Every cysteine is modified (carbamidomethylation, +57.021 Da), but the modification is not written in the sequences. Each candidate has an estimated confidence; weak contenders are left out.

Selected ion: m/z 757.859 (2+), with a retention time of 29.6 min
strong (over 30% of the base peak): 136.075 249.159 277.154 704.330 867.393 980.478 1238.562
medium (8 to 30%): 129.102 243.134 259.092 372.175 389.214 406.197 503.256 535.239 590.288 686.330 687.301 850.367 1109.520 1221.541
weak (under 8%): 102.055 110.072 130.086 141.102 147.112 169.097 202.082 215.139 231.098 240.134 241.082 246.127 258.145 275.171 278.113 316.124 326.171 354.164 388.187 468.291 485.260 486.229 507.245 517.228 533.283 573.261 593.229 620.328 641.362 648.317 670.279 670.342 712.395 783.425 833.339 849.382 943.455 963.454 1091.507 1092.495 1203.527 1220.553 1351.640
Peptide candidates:
* YLQ(+0.98)EIYNSNNQK (confidence 99%)
Modifications: deamidation on Q3 | Formula: C66H99N17O24 | Calculated mass: 1513.7049 Da | Cleavages seen: 11 of 11 | Protein: Fibrinogen gamma chain (FGG, P02679) | Organism: Homo sapiens | Order not fixed by the main ion series: none
Peak identities:
  102.055 immonium E
  129.102 y1-H2O
  130.086 y1-NH3
  136.075 immonium Y
  147.112 y1
  202.082 int NS
  215.139 int LQ(+0.98)-CO
  231.098 int Q(+0.98)E-CO
  241.082 int Q(+0.98)E-H2O
  243.134 int LQ(+0.98)
  249.159 a2
  258.145 y2-NH3
  259.092 int Q(+0.98)E
  275.171 y2
  277.154 b2
  278.113 int YN
  316.124 int NSN
  354.164 int LQ(+0.98)E-H2O
  372.175 int LQ(+0.98)E
  388.187 b3-H2O
  389.214 y3
  406.197 b3
  485.260 int LQ(+0.98)EI
  486.229 y4-NH3
  503.256 y4
  507.245 a4
  517.228 b4-H2O
  535.239 b4
  573.261 y5-NH3
  590.288 y5
  620.328 a5
  648.317 b5
  687.301 y6-NH3
  704.330 y6
  849.382 y7-H2O
  850.367 y7-NH3
  867.393 y7
  963.454 y8-NH3
  980.478 y8
  1091.507 y9-H2O
  1092.495 y9-NH3
  1109.520 y9
  1220.553 y10-H2O
  1221.541 y10-NH3
  1238.562 y10
  1351.640 y11

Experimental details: Source organism: Homo sapiens. Recorded for this sample: material: right atrium biopsy; clinical group: mitral valve regurgitation; fraction: 11. The digesting enzyme was trypsin. MS/MS on Q Exactive, fragmentation by HCD.